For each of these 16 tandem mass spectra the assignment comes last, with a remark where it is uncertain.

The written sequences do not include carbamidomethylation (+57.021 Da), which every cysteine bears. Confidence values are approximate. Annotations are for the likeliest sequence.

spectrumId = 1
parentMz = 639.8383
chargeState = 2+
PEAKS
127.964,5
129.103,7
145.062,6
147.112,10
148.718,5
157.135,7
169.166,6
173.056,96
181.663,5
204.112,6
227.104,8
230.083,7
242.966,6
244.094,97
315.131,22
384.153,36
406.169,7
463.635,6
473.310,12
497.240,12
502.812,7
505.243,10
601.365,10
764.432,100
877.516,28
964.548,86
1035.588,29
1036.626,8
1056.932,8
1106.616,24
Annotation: none made
Candidate: no peptide assigned

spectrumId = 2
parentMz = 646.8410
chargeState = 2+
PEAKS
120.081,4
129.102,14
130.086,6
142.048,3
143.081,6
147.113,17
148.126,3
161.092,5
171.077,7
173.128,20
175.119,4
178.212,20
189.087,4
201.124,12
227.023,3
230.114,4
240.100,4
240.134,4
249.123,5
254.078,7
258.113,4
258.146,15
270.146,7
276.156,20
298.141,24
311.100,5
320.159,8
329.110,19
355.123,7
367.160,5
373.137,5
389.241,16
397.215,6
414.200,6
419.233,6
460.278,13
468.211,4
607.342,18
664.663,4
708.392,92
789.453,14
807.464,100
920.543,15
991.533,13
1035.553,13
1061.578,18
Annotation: none made
Candidate: none found

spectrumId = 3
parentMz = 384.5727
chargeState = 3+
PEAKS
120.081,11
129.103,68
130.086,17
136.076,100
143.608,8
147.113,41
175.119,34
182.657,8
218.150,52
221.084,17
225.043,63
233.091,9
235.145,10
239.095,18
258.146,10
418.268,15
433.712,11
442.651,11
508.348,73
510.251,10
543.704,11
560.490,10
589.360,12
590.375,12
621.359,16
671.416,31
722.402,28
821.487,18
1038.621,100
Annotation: none made
Candidate: no reliable match

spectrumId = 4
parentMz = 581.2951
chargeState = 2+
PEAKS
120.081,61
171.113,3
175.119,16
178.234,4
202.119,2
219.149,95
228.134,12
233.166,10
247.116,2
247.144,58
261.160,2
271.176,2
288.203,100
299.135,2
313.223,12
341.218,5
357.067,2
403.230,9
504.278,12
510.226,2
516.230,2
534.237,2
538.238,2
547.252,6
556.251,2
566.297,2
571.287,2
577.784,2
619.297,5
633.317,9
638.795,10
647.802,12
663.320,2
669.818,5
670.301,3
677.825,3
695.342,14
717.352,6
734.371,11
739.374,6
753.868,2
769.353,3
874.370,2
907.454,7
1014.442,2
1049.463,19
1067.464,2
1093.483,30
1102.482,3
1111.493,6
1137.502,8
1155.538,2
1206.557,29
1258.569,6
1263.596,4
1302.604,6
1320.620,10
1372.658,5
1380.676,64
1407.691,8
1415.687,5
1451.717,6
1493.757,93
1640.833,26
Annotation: none made
Candidate: not identified

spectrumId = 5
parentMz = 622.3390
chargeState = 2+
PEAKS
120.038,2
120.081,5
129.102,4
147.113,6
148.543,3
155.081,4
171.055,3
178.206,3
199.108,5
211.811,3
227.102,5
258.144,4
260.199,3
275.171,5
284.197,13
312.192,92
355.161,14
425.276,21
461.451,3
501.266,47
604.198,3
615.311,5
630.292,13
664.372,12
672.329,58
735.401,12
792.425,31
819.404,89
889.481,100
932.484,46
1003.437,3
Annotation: none made
Candidate: no peptide assigned

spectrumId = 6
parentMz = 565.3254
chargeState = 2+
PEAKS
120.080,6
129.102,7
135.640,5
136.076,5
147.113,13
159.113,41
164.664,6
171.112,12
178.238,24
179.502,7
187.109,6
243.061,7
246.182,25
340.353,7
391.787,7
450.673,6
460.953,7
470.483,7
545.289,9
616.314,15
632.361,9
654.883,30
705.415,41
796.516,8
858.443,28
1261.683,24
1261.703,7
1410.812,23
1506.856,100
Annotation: none made
Candidate: no confident match

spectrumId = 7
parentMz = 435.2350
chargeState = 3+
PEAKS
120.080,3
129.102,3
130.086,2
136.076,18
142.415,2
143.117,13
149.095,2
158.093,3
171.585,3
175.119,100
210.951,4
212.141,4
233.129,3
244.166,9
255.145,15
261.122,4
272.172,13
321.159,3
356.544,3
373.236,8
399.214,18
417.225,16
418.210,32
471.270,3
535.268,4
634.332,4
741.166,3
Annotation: none made
Candidate: unassigned

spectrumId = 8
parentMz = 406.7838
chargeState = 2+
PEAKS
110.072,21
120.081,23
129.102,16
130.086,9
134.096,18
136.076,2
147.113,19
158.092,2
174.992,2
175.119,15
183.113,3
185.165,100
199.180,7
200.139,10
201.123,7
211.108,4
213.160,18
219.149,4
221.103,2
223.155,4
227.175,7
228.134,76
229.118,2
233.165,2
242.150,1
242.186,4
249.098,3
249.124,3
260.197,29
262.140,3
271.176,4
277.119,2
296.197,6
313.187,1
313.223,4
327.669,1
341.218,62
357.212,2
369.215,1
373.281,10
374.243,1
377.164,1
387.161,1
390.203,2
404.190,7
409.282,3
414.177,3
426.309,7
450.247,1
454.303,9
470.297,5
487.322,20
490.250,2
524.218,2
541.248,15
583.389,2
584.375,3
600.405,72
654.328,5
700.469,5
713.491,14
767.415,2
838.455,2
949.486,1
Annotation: none made
Candidate: no reliable match

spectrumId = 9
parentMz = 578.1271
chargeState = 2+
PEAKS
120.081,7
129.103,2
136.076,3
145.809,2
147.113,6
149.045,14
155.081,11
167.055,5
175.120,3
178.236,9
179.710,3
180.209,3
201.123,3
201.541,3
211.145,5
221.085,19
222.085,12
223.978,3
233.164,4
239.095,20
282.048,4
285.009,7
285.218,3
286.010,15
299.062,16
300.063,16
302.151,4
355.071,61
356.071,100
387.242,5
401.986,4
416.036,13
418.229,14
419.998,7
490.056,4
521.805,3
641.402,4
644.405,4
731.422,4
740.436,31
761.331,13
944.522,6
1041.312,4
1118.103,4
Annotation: none made
Candidate: unassigned

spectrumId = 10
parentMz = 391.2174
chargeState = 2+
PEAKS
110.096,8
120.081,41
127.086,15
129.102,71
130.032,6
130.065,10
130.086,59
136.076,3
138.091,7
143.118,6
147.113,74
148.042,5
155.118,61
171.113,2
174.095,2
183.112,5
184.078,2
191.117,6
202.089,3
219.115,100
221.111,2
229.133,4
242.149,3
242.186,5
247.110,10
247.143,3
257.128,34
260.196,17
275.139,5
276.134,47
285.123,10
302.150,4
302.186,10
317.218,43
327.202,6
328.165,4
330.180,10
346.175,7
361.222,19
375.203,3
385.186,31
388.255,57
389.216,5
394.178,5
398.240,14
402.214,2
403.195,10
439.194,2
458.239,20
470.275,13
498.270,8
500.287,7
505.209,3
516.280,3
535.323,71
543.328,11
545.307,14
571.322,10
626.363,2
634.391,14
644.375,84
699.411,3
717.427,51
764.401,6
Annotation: 147.113 y1, 260.196 y2, 317.218 y3, 388.255 y4, 535.323 y5, 634.391 y6, 247.110 b2, 394.178 b3, 129.102 y1-H2O, 130.086 y1-NH3, 242.186 y2-H2O, 183.112 b2-CH4SO, 330.180 b3-CH4SO, 458.239 b5-CH4SO, 571.322 b6-CH4SO, 219.115 a2, 143.118 internal GL-CO, 171.113 internal GL, 242.149 internal AGL, 247.143 internal VF, 276.134 internal FAG, 375.203 internal VFAG, 389.216 internal FAGL, 120.081 imm F
Candidate: M(+15.99)VFAGLK
Assignment confidence: very likely

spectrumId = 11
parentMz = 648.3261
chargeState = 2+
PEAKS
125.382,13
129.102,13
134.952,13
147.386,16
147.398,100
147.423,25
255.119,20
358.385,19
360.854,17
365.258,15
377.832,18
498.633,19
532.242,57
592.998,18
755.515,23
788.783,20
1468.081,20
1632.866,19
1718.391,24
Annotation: none made
Candidate: unknown

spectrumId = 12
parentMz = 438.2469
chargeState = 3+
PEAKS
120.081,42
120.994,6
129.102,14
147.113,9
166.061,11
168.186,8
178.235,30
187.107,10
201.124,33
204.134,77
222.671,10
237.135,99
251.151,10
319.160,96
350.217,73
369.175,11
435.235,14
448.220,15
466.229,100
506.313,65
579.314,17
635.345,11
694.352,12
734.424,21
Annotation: none made
Candidate: not identified

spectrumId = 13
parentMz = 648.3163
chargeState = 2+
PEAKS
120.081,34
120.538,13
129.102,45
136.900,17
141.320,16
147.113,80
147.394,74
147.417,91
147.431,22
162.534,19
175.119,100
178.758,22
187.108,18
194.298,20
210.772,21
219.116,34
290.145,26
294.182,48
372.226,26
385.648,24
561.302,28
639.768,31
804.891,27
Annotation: none made
Candidate: unidentified

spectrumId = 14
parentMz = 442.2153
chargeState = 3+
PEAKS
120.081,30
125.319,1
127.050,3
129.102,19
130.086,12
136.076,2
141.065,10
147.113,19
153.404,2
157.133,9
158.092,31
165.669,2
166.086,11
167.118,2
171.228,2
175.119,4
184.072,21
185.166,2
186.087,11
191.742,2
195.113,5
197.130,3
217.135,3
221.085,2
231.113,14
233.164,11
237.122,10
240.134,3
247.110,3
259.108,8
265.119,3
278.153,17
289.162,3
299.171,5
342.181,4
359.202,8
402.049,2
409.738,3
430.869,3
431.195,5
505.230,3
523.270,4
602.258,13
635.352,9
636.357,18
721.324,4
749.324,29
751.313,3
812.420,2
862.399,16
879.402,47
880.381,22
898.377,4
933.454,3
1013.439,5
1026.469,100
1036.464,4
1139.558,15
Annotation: 147.113 y1, 278.153 y2, 879.402 y7, 1026.469 y8, 1139.558 y9, 186.087 b2, 299.171 b3, 129.102 y1-H2O, 130.086 y1-NH3, 431.195 y7-H2O++, 505.230 y8-NH3++, 158.092 a2, 120.081 imm F
Candidate: NALFSDRNEMK
Assignment confidence: very likely

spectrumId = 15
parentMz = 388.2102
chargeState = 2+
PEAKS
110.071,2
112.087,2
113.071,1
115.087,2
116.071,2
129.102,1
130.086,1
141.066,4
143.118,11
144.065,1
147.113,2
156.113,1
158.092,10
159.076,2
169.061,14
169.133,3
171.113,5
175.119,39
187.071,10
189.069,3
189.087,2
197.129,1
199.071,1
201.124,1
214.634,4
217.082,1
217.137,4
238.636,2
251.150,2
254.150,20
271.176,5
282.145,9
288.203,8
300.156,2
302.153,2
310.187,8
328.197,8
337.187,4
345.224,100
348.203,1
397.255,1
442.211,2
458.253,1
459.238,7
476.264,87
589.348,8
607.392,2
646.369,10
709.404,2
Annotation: 175.119 y1, 288.203 y2, 345.224 y3, 476.264 y4, 238.636 y4++, 589.348 y5, 646.369 y6, 187.071 b2, 300.156 b3, 158.092 y1-NH3, 271.176 y2-NH3, 328.197 y3-NH3, 458.253 y4-H2O, 459.238 y4-NH3, 169.061 b2-H2O, 282.145 b3-H2O, 159.076 a2, 143.118 internal GI-CO, 171.113 internal GI, 189.069 internal MG, 302.153 internal GIM, 112.087 imm R-NH3
Candidate: EGIMGLR
Assignment confidence: very likely

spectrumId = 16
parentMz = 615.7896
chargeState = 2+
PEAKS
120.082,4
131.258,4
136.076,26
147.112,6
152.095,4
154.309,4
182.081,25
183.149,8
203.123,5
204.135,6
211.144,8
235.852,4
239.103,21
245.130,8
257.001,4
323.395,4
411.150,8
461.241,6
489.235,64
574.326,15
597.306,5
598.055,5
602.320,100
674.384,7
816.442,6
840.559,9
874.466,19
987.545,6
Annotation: none made
Candidate: no confident match

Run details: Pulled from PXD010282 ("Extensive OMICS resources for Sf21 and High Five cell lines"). The study covers Spodoptera frugiperda and Trichoplusia ni. Proteolysis was carried out with trypsin. Processing: isotope clusters collapsed and converted to charge 1; other peaks left as measured.